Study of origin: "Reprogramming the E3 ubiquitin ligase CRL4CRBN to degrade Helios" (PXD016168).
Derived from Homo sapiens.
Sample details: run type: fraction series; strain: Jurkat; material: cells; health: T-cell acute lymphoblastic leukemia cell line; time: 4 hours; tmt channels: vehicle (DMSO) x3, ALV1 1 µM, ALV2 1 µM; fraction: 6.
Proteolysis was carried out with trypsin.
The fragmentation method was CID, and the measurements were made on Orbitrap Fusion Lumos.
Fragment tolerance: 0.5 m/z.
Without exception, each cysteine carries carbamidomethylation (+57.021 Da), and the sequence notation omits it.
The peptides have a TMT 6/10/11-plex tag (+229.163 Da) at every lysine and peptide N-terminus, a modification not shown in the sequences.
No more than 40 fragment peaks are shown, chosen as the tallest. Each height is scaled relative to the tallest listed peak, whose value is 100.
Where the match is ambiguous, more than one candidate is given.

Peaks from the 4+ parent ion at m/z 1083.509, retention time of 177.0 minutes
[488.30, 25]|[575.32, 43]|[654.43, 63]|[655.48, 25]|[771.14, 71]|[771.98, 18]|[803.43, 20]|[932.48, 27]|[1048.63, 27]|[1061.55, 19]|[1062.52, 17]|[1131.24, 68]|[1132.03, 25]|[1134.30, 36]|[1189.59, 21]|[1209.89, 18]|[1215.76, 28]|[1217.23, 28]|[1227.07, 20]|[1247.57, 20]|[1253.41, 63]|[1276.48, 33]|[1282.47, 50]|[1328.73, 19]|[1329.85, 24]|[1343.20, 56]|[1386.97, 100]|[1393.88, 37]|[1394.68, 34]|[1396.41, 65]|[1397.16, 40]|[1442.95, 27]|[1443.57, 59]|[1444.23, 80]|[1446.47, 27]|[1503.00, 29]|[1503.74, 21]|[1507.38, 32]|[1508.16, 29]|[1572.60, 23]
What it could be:
- LTPLPEDNSMNVDQDGDPSDRMEVQEQEEDISSLIR (fairly confident)
Monoisotopic mass: 4330.0056 Da; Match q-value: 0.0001; Protein match: DNA-dependent protein kinase catalytic subunit (PRKDC, P78527); Species: Homo sapiens; Neutral mass: 4330.007 Da; Order not fixed by the main ion series: L1-L4, P5-M10, N11-V12, D13-D15, G16-D17, P18-E23, D30-I31, S33-R36
Peak identities:
  488.30 y4
  575.32 y5
  654.43 b4
  655.48 b4 isotope
  803.43 y7
  932.48 y8
  1061.55 y9
  1131.24 y19++
  1189.59 y10
  1217.23 y21++
  1393.88 b23++
  1396.41 y24++
  1443.57 b24++
  1446.47 y12
  1503.00 y26++
  1507.38 b25++